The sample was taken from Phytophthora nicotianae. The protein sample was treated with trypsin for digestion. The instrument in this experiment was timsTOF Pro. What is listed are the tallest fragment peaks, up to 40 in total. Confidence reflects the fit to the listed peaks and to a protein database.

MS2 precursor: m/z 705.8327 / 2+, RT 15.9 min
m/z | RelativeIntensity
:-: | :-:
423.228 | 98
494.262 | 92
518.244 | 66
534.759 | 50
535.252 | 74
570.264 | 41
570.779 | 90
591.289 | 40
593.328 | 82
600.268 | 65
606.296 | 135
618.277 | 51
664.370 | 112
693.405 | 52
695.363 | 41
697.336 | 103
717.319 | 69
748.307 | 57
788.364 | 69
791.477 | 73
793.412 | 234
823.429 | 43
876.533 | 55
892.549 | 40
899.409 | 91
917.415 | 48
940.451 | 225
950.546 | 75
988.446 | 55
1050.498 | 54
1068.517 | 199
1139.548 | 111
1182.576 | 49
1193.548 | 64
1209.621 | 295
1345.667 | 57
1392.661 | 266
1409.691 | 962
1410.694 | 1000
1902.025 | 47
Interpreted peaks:
y3 +FEK: 423.228
y4 +A: 494.262
y5 +V: 593.328
y6 +A: 664.370
y7 +E: 793.412
y8 +M(+15.99): 940.451
y9 +Q: 1068.517
y9^2+: 534.759
y10 +A: 1139.548
b9: 917.415
b10 +A: 988.446
y9-18: 1050.498
y11-17: 1193.548
b9-18: 899.409
parent-17^2+: 697.336
Proposed peptide: EAAAQM(+15.99)EAVAFEK
ID confidence: 99%
Elemental formula: C60H95N15O22S | Calculated monoisotopic mass: 1409.6497 Da | Precursor error: +0.8 ppm | Matched intensity: 30% | Cleavages seen: 8 of 12 | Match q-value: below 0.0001